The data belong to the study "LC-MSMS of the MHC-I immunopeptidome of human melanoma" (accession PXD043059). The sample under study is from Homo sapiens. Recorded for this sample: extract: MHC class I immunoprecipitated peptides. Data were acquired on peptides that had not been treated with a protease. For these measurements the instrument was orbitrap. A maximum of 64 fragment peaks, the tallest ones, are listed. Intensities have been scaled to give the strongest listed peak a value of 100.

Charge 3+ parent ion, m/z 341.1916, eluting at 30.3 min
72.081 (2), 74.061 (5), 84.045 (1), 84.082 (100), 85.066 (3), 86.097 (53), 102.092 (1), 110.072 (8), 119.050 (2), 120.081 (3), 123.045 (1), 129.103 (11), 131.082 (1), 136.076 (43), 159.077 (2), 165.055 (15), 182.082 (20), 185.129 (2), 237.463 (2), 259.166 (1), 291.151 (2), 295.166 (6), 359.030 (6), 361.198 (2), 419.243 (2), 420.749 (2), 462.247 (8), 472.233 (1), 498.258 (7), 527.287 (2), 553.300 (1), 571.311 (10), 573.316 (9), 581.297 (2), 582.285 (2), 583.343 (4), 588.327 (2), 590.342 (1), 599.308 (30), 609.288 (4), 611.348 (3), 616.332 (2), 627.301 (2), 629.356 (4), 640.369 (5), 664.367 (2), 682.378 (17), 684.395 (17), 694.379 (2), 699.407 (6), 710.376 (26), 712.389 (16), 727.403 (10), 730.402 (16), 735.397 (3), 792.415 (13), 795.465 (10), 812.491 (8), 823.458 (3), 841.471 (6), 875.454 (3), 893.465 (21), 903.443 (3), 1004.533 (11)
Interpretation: KTGFRHLY, 99%
Mods: none; Calculated monoisotopic mass: 1020.5505 Da; Share of listed intensity explained: 60%; Bonds covered: 7 of 7; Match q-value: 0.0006; Source protein: Dipeptidyl peptidase 8 (DPP8, Q6V1X1); Organism: Homo sapiens; Observed mass: 1020.553 Da
Identified fragments: imm. K-NH3 at 84.082, imm. L/I at 86.097, imm. Y at 136.076, b6-NH3 at 710.376, y7 at 893.465, y1 at 182.082, y6 at 792.415, b6 at 727.403, b5-NH3 at 573.316, imm. H at 110.072, int(TGFR) at 462.247, int(GFRH) at 498.258, a6 at 699.407, y2 at 295.166, imm. T at 74.061, imm. F at 120.081, y5 at 735.397, b7-NH3 at 823.458, y7-H2O at 875.454, y4 at 588.327, b7^2 at 420.749, int(GFR) at 361.198, b5 at 590.342